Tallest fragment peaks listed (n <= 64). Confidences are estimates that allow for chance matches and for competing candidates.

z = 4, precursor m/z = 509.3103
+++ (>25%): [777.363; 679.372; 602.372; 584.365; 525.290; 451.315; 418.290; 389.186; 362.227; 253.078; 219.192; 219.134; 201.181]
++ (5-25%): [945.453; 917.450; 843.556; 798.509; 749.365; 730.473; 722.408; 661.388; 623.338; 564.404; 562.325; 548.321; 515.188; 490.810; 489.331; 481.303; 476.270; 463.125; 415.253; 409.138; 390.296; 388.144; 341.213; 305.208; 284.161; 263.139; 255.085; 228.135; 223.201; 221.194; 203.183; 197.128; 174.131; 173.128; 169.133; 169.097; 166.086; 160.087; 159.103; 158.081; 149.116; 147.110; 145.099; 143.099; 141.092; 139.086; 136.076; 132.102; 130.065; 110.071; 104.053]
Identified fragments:
451.315,y1
564.404,y2
418.290,b1
489.331,b2
730.473,b4
843.556,b5
490.810,b6++
548.321,b7++
679.372,b9++
390.296,a1
515.188,internal-HDFD
110.071,Imm-H
305.208,intact tag
Ranked matches:
- (+304.21)-LALQLHDFDLIK(+304.21)	99%
PTMs: an iTRAQ 8-plex tag on the N-terminus and an iTRAQ 8-plex tag on K12
Calculated monoisotopic mass: 2033.2135 Da
Error: -0.7 ppm
Intensity explained: 31%

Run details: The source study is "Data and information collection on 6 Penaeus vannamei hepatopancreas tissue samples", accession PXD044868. In terms of species, the sample is from Penaeus vannamei. Sample conditions: material: hepatopancreas; treatment: white spot syndrome virus infection; time: 12 h post infection. Digest: trypsin. Measurements were performed with Q Exactive HF as the instrument.